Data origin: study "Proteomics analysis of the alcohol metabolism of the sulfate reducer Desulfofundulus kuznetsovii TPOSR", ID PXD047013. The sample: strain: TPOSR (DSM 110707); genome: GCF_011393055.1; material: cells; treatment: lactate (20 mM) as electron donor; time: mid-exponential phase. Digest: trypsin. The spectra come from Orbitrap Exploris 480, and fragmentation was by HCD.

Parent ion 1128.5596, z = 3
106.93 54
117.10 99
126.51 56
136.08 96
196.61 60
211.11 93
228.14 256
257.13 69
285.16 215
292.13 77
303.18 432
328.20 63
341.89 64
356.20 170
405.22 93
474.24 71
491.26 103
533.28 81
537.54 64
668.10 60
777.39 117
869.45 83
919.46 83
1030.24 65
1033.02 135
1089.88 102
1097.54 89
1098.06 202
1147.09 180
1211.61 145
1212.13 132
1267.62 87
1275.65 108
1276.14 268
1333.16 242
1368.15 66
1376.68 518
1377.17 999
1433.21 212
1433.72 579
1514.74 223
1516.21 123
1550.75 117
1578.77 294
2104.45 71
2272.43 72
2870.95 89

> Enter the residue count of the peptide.
Number of residues: 29.

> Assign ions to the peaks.
m/z 136.08: imm. Y
m/z 211.11: b(2)-NH3
m/z 228.14: b(2)
m/z 257.13: int QGA
m/z 285.16: b(3)
m/z 292.13: int GAY
m/z 303.18: y(2)
m/z 328.20: a(4)
m/z 356.20: b(4)
m/z 405.22: int GAYL
m/z 777.39: y(6)
m/z 919.46: y(15)^2
m/z 1033.02: y(17)^2
m/z 1097.54: y(18)^2
m/z 1147.09: y(19)^2
m/z 1211.61: y(20)^2
m/z 1275.65: y(21)^2
m/z 1333.16: y(22)^2
m/z 1368.15: y(23)-NH3^2
m/z 1376.68: y(23)^2
m/z 1377.17: y(23)^2 13C
m/z 1433.21: y(24)^2
m/z 1433.72: y(24)^2 13C
m/z 1514.74: y(25)^2
m/z 1578.77: y(27)^2

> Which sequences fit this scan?
1) VQGAYLSDQEVENLTSFLREQAQPVYDQR: 0.99

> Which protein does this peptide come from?
DNA segregation ATPase FtsK/SpoIIIE, S-DNA-T family (SAMN02745219_00374, A0A1M6BB59, Desulfofundulus thermosubterraneus), residues 638 to 666.